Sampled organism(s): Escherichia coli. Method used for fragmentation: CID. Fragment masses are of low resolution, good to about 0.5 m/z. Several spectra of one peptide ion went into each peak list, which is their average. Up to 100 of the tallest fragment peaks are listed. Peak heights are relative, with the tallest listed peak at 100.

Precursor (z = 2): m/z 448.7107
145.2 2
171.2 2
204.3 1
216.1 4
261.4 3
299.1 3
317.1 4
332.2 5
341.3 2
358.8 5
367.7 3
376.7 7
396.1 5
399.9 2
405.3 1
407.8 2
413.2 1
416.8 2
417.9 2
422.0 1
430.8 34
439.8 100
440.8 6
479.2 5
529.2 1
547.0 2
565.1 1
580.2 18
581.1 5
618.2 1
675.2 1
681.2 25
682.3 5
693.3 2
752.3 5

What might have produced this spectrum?
SGATTM(+15.99)AGGK, 0.99

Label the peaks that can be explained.
  439.8 p-H2O++
  681.2 y7
  580.2 y6
  376.7 y8++
  752.3 y8
  332.2 y4
  682.3 y7 isotope
  479.2 y5
  581.1 y6 isotope
  317.1 b4
  216.1 b3
  367.7 y8-H2O++
  299.1 b4-H2O
  693.3 b8
  618.2 b7-H2O